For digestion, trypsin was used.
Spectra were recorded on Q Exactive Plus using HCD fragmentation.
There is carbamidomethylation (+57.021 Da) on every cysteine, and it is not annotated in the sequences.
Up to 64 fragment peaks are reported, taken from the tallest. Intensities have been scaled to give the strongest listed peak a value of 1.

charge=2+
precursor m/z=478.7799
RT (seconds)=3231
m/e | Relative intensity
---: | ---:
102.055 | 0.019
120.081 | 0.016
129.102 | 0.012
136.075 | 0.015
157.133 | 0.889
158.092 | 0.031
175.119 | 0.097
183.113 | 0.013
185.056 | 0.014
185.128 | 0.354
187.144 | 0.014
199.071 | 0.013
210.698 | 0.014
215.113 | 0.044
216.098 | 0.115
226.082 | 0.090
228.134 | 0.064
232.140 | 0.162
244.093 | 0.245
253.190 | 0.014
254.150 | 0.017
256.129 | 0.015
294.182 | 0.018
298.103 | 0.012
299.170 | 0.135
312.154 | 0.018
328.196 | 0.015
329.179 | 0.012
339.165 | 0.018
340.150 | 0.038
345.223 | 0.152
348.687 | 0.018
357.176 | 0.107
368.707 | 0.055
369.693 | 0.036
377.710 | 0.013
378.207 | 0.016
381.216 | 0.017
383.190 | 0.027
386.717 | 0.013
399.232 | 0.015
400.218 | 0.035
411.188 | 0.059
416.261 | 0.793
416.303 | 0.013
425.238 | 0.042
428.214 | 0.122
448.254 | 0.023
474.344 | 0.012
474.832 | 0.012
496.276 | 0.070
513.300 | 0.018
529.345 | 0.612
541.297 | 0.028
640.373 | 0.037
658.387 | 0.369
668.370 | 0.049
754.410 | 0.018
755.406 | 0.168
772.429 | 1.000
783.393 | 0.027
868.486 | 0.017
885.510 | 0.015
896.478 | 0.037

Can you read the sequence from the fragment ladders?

Neutral mass 955.545 Da (precursor m/z 478.7799, 2+).

The y series goes from the C-terminus, and its starting value is water plus a proton (19.018):
y1 175.119: +156.101 = R
y2 232.140: +57.021 = G
y3 345.223: +113.083 = L/I
y4 416.261: +71.038 = A
y5 529.345: +113.084 = L/I
y6 658.387: +129.042 = E
y7 772.429: +114.042 = N
y8 885.510: +113.081 = L/I
Taking the last y ion from MH+ leaves 71.04 = A

b ladder from the N-terminus, baseline proton = 1.007:
b2 185.128: +184.121 = a gap consistent with A + L/I
b3 299.170: +114.042 = N
b4 428.214: +129.044 = E
b5 541.297: +113.083 = L/I

ALNEIALGR, calculated mass 955.545 Da, is the peptide that was matched. The ladders do not distinguish L from I.

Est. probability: 0.99
Fragment matches:
102.055: imm E
157.133: a2
158.092: y1-NH3
175.119: y1
185.128: b2
215.113: y2-NH3
216.098: int NE-CO
226.082: int NE-H2O
228.134: int LN
232.140: y2
244.093: int NE
299.170: b3
328.196: y3-NH3
339.165: int LNE-H2O
345.223: y3
357.176: int LNE
377.710: y7-H2O^2
378.207: y7-NH3^2
386.717: y7^2
399.232: y4-NH3
400.218: a4
411.188: b4-NH3
416.261: y4
428.214: b4
513.300: a5
529.345: y5
541.297: b5
640.373: y6-H2O
658.387: y6
755.406: y7-NH3
772.429: y7
868.486: y8-NH3
885.510: y8